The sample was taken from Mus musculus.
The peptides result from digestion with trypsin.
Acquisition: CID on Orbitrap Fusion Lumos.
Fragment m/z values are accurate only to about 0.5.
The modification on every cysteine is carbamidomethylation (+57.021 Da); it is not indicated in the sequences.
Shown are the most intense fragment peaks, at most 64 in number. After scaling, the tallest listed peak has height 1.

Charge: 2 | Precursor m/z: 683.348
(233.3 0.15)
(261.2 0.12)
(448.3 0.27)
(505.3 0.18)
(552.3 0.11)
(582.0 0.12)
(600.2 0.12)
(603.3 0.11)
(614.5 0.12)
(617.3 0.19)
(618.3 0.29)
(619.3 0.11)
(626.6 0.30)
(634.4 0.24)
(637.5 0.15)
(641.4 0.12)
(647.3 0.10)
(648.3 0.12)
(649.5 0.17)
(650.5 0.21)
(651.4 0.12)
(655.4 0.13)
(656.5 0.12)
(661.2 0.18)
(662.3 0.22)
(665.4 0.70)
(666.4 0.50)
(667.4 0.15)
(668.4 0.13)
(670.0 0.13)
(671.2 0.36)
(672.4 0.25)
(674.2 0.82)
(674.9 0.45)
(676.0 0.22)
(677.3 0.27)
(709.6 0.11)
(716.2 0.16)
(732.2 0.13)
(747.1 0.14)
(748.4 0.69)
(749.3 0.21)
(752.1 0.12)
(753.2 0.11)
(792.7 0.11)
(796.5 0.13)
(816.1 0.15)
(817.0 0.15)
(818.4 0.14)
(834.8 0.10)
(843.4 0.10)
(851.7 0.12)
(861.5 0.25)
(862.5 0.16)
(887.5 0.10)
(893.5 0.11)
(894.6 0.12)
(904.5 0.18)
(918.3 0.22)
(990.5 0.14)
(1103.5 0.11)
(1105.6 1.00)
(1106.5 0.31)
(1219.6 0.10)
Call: FIDEINSVTAEK (0.99)
Mods: none | Bonds covered: 7 of 11 | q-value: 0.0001 | Protein match: Serine/threonine-protein kinase ULK2 (Ulk2, Q9QY01) | Organism: Mus musculus | Neutral mass: 1364.681 Da | Order not shown by the fragments: F1-I2, S7-V8, T9-E11
Fragment ions:
(233.3 0.15) <a2>
(261.2 0.12) <b2>
(448.3 0.27) <y4>
(505.3 0.18) <b4>
(552.3 0.11) <none>
(582.0 0.12) <none>
(600.2 0.12) <b5-H2O>
(603.3 0.11) <none>
(614.5 0.12) <none>
(617.3 0.19) <y6-NH3>
(618.3 0.29) <b5>
(619.3 0.11) <b5 M+1>
(626.6 0.30) <none>
(634.4 0.24) <y6>
(637.5 0.15) <none>
(641.4 0.12) <none>
(647.3 0.10) <none>
(648.3 0.12) <none>
(649.5 0.17) <none>
(650.5 0.21) <none>
(651.4 0.12) <none>
(655.4 0.13) <none>
(656.5 0.12) <none>
(661.2 0.18) <none>
(662.3 0.22) <none>
(665.4 0.70) <none>
(666.4 0.50) <none>
(667.4 0.15) <none>
(668.4 0.13) <none>
(670.0 0.13) <none>
(671.2 0.36) <none>
(672.4 0.25) <none>
(674.2 0.82) <prec-H2O 2+>
(674.9 0.45) <none>
(676.0 0.22) <none>
(677.3 0.27) <none>
(709.6 0.11) <none>
(716.2 0.16) <none>
(732.2 0.13) <none>
(747.1 0.14) <none>
(748.4 0.69) <y7>
(749.3 0.21) <y7 M+1>
(752.1 0.12) <none>
(753.2 0.11) <none>
(792.7 0.11) <none>
(796.5 0.13) <none>
(816.1 0.15) <none>
(817.0 0.15) <none>
(818.4 0.14) <none>
(834.8 0.10) <none>
(843.4 0.10) <none>
(851.7 0.12) <none>
(861.5 0.25) <y8>
(862.5 0.16) <y8 M+1>
(887.5 0.10) <none>
(893.5 0.11) <none>
(894.6 0.12) <none>
(904.5 0.18) <none>
(918.3 0.22) <none>
(990.5 0.14) <y9>
(1103.5 0.11) <none>
(1105.6 1.00) <y10>
(1106.5 0.31) <y10 M+1>
(1219.6 0.10) <b11>